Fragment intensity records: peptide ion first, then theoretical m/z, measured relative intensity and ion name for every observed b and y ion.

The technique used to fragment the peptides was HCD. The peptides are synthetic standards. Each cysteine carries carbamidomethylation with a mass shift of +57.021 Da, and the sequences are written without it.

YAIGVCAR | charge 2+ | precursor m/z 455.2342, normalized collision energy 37
BEGIN PEAKS
746.3978 ; intensité 25 "y7"
675.3607 ; intensité 54 "y6"
562.2766 ; intensité 100 "y5"
505.2551 ; intensité 11 "y4"
406.1867 ; intensité 13 "y3"
246.1561 ; intensité 5 "y2"
235.1077 ; intensité 26 "b2"
175.1190 ; intensité 15 "y1"
END PEAKS

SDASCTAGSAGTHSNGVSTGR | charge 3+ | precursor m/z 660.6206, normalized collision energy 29
BEGIN PEAKS
1358.6407 ; intensité 1 "y15"
1287.6036 ; intensité 5 "y14"
1143.5502 ; intensité 4 "y12"
1072.5131 ; intensité 9 "y11"
1015.4915 ; intensité 4 "y10"
914.4438 ; intensité 13 "y9"
889.3978 ; intensité 24 "y19^2+"
853.8792 ; intensité 62 "y18^2+"
810.3632 ; intensité 64 "y17^2+"
777.3849 ; intensité 21 "y8"
730.3478 ; intensité 100 "y16^2+"
690.3529 ; intensité 9 "y7"
679.8240 ; intensité 85 "y15^2+"
644.3054 ; intensité 91 "y14^2+"
622.2137 ; intensité 2 "b6"
615.7947 ; intensité 20 "y13^2+"
576.3100 ; intensité 7 "y6"
572.2787 ; intensité 17 "y12^2+"
536.7601 ; intensité 11 "y11^2+"
521.1660 ; intensité 2 "b5"
508.2494 ; intensité 2 "y10^2+"
457.7256 ; intensité 8 "y9^2+"
420.2201 ; intensité 10 "y4"
361.1354 ; intensité 14 "b4"
333.1881 ; intensité 2 "y3"
274.1034 ; intensité 32 "b3"
232.1404 ; intensité 1 "y2"
203.0663 ; intensité 37 "b2"
175.1190 ; intensité 2 "y1"
END PEAKS

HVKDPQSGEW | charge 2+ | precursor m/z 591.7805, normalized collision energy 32
BEGIN PEAKS
1045.4949 ; intensité 30 "y9"
978.4639 ; intensité 63 "b9"
946.4265 ; intensité 62 "y8"
849.4213 ; intensité 23 "b8"
818.3315 ; intensité 6 "y7"
792.3999 ; intensité 18 "b7"
705.3679 ; intensité 43 "b6"
703.3046 ; intensité 38 "y6"
577.3093 ; intensité 4 "b5"
489.7356 ; intensité 100 "b9^2+"
480.2565 ; intensité 61 "b4"
478.1932 ; intensité 8 "y4"
425.2143 ; intensité 16 "b8^2+"
396.7036 ; intensité 11 "b7^2+"
391.1612 ; intensité 5 "y3"
365.2296 ; intensité 7 "b3"
353.1876 ; intensité 21 "b6^2+"
334.1397 ; intensité 7 "y2"
237.1346 ; intensité 91 "b2"
205.0972 ; intensité 87 "y1"
END PEAKS

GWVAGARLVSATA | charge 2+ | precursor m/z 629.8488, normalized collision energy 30
BEGIN PEAKS
1068.5948 ; intensité 23 "b11"
1015.5895 ; intensité 22 "y11"
997.5578 ; intensité 11 "b10"
916.5211 ; intensité 58 "y10"
910.5258 ; intensité 24 "b9"
845.4839 ; intensité 35 "y9"
811.4573 ; intensité 6 "b8"
788.4625 ; intensité 4 "y8"
717.4254 ; intensité 4 "y7"
698.3733 ; intensité 3 "b7"
585.3250 ; intensité 3 "b12^2+"
542.2722 ; intensité 1 "b6"
499.2825 ; intensité 6 "b10^2+"
414.2136 ; intensité 6 "b4"
406.2323 ; intensité 1 "b8^2+"
349.1718 ; intensité 2 "y4"
343.1765 ; intensité 32 "b3"
262.1397 ; intensité 2 "y3"
244.1080 ; intensité 100 "b2"
191.1026 ; intensité 35 "y2"
END PEAKS